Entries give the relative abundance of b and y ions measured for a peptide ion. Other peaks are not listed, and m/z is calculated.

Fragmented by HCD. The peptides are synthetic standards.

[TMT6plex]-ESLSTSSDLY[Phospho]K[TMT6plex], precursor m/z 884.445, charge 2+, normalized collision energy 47
- {359.213, 1.00} = b1
- {376.276, 0.44} = y1
- {446.245, 0.86} = b2
- {559.329, 0.28} = b3
- {619.305, 0.10} = y2
- {646.361, 0.21} = b4
- {732.389, 0.10} = y3
- {747.409, 0.07} = b5
- {834.441, 0.04} = b6
- {847.416, 0.02} = y4
- {921.473, 0.02} = b7
- {934.448, 0.02} = y5
- {1021.480, 0.01} = y6
- {1036.500, 0.19} = b8

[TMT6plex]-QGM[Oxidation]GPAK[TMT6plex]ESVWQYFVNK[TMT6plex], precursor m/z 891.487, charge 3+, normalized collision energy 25
- {490.319, 0.67} = y2
- {589.387, 0.33} = y3
- {637.352, 0.33} = b8^2+
- {730.403, 1.00} = b10^2+
- {736.456, 0.67} = y4
- {823.442, 0.67} = b11^2+
- {887.472, 1.00} = b12^2+
- {899.519, 0.67} = y5
- {969.003, 0.67} = b13^2+
- {1027.577, 0.33} = y6
- {1213.657, 0.33} = y7

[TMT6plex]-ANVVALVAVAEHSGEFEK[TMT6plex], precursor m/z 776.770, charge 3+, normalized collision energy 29
- {301.207, 0.23} = b1
- {376.276, 0.59} = y1
- {415.250, 0.09} = b2
- {505.318, 0.22} = y2
- {531.775, 0.46} = y7^2+
- {596.296, 0.07} = y8^2+
- {613.387, 0.38} = b4
- {631.814, 0.09} = y9^2+
- {652.387, 0.36} = y3
- {681.349, 0.07} = y10^2+
- {684.424, 1.00} = b5
- {702.414, 0.13} = b12^2+
- {716.867, 0.05} = y11^2+
- {745.930, 0.14} = b13^2+
- {766.401, 0.02} = y12^2+
- {774.441, 0.05} = b14^2+
- {781.429, 0.13} = y4